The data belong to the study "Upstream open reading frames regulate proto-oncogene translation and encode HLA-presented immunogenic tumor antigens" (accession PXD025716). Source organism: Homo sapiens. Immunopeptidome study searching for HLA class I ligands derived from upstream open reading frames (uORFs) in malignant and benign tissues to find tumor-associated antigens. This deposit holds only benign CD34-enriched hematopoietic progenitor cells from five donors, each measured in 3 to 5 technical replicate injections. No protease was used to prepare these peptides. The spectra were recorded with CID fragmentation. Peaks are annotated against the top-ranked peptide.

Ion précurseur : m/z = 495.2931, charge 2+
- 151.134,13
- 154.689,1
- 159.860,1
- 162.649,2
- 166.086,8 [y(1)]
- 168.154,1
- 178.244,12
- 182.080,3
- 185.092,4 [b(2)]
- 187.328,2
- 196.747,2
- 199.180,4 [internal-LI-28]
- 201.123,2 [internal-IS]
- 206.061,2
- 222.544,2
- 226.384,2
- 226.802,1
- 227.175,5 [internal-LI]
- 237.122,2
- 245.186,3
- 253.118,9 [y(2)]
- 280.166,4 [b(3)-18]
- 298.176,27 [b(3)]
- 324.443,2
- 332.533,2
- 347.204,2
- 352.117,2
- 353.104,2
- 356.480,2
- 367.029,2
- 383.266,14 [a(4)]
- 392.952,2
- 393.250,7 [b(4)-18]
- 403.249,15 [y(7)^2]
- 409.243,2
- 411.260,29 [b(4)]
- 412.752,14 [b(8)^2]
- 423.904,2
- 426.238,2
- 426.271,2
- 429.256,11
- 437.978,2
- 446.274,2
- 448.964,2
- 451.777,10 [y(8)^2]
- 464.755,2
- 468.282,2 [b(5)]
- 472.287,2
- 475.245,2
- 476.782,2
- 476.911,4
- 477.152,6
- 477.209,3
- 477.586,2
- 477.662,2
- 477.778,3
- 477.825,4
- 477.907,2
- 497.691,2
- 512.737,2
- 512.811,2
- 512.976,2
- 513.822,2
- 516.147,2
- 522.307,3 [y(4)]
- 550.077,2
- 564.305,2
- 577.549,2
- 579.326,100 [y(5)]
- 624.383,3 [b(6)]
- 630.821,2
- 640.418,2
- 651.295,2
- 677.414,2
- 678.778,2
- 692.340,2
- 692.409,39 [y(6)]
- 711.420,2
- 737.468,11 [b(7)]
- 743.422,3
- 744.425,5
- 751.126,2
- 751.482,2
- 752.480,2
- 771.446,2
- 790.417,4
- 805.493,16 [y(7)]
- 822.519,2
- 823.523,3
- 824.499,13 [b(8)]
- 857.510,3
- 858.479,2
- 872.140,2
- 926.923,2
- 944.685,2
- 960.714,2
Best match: SPLIGRISF (confidence 99%)
Modified residues: none
Chemical formula: C46H76N12O12
Calculated monoisotopic mass: 988.5706 Da
Precursor error: +1.1 ppm
Source protein: DDB1- and CUL4-associated factor 1 (DCAF1, Q9Y4B6)
Residues: 951-959
Taxon: Homo sapiens
Observed mass: 988.572 Da
Residues whose order the peaks leave open: none